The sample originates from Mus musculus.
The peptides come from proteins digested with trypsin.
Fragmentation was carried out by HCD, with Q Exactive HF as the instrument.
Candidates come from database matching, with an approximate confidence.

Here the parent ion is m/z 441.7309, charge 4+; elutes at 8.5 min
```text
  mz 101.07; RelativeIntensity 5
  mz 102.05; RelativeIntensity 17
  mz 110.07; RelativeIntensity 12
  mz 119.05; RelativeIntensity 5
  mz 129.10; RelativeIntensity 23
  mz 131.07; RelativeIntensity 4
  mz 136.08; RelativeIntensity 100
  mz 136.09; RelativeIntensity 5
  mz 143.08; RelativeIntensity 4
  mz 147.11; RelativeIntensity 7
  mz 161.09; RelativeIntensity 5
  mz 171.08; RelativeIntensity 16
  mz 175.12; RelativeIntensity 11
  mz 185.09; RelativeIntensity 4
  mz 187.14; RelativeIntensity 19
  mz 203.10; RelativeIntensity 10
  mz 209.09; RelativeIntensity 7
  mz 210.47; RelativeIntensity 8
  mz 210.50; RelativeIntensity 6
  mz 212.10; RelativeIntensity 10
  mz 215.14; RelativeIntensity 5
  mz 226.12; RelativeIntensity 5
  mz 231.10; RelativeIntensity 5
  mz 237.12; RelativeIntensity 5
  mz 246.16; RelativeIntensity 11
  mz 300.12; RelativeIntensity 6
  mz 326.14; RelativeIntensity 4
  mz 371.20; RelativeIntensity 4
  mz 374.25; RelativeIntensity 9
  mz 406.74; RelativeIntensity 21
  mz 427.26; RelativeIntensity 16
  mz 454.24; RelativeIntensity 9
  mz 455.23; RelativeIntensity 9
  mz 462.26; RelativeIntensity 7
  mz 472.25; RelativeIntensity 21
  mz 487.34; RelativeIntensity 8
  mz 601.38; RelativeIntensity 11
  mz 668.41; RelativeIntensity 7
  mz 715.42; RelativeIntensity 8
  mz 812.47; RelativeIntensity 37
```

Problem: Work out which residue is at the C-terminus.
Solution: Arginine, i.e. R.

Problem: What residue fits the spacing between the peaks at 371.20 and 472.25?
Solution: The spacing comes out at 101.05. That corresponds to threonine (T), residue mass 101.05.

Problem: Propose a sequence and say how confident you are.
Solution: NKQTYSTEPNNLKAR
Certainty: 0.99

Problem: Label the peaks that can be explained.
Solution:
- 101.07: immonium Q
- 102.05: immonium E
- 136.08: immonium Y
- 175.12: y1
- 203.10: int TE-CO
- 212.10: int PN
- 226.12: b2-NH3
- 231.10: int TE
- 246.16: y2
- 326.14: int PNN
- 371.20: b3
- 374.25: y3
- 406.74: y7^2+
- 454.24: b4-H2O
- 462.26: y8-H2O^2+
- 472.25: b4
- 487.34: y4
- 601.38: y5
- 715.42: y6
- 812.47: y7

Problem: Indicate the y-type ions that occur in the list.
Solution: y1, y2, y3, y4, y5, y6 and y7.

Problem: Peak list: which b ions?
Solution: b3 and b4.

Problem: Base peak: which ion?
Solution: m/z 136.08 represents immonium Y, namely the immonium ion of tyrosine.